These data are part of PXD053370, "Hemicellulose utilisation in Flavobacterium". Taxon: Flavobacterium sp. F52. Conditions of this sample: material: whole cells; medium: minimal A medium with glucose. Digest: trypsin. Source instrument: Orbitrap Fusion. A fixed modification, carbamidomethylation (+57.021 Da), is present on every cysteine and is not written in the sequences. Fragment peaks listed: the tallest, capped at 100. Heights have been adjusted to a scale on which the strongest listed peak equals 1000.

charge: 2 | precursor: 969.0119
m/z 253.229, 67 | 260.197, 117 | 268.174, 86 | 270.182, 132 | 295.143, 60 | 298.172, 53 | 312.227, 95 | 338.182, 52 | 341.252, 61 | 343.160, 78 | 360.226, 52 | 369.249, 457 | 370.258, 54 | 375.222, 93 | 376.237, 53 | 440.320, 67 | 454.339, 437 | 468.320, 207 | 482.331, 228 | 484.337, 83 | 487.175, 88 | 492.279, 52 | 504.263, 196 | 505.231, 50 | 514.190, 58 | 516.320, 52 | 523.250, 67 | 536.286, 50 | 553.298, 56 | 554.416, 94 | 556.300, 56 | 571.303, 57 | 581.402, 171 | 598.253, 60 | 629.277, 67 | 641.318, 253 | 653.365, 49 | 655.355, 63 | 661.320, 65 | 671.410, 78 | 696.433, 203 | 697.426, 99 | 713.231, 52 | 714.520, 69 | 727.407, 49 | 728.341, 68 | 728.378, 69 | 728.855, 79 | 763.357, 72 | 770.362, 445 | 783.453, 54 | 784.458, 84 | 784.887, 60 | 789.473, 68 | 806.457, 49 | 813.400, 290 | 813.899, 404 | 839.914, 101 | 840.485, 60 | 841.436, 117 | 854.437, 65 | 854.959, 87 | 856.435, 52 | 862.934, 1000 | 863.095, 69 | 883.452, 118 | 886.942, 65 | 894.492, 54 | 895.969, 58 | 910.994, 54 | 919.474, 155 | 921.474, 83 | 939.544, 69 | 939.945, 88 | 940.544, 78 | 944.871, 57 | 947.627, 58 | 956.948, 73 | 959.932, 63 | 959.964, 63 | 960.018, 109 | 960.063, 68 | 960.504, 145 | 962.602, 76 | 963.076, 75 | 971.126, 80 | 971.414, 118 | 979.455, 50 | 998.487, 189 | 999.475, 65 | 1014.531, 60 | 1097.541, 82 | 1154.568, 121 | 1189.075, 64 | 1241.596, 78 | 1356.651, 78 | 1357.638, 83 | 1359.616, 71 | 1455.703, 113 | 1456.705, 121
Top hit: VIVGIVDSGVDIEHEDLK (very high)
Mods: none
Elemental formula: C85H141N21O30
Error: -3.1 ppm
Intensity explained: 59%
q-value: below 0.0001
Peak labels:
- y2, 260.197
- internal IVG, 270.182
- b3, 312.227
- a4, 341.252
- b4, 369.249
- y3, 375.222
- a5, 454.339
- b5, 482.331
- y4, 504.263
- b6, 581.402
- y5, 641.318
- b7, 696.433
- y13^2, 728.341
- y6, 770.362
- b8, 783.453
- y14^2, 784.887
- y15^2, 813.400
- y15^2 isotope, 813.899
- b9, 840.485
- y16-17^2, 854.437
- y16^2, 862.934
- y7, 883.452
- b17-18^2, 886.942
- b17^2, 895.969
- y17^2, 919.474
- b10, 939.544
- b10 isotope, 940.544
- p-18^2, 960.018
- p-17^2, 960.504
- y8, 998.487
- y9, 1097.541
- y10, 1154.568
- y11, 1241.596
- y12, 1356.651
- y13, 1455.703
- y13 isotope, 1456.705